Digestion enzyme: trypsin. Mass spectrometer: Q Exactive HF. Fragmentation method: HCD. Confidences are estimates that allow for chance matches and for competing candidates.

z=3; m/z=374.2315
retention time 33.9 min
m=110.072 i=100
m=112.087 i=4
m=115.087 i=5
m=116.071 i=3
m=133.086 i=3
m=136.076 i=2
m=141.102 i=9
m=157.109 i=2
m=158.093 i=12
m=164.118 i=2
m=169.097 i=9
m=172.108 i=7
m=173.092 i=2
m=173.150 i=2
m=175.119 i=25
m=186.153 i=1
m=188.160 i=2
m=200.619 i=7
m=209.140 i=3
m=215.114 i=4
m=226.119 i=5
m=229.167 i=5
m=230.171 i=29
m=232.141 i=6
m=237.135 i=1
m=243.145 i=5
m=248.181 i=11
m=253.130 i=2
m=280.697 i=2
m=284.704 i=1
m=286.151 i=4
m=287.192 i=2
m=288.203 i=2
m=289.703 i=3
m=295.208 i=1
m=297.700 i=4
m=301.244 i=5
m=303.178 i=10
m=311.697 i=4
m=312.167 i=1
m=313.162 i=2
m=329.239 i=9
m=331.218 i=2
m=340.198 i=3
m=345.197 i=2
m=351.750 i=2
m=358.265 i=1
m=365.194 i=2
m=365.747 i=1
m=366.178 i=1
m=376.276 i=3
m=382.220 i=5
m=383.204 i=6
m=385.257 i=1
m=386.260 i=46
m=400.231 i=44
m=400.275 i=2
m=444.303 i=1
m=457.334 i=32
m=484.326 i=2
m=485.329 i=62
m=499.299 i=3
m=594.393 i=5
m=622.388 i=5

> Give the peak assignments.
y1 +R (175.119), y2 +G (232.141), y3 +A (303.178), y4 +P (400.231), y4^2+ (200.619), y5 +V (499.299), b1 +[TMT6plex]-V (329.239), b2 +G (386.260), b3 +V (485.329), b4 +H (622.388), b4^2+ (311.697), y1-18 (157.109), y1-17 (158.093), y2-17 (215.114), y3-17 (286.151), y4-18 (382.220), y4-17 (383.204), a1 (301.244), a2 (358.265), a3 (457.334), a4 (594.393), PA-28 internal (141.102), PA internal (169.097), VH-28 internal (209.140), PAG internal (226.119), VH internal (237.135), H immonium (110.072), R-17 immonium (112.087), whole tag (230.171)

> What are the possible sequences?
[TMT6plex]-VGVHVPAGR
Conf.: 99%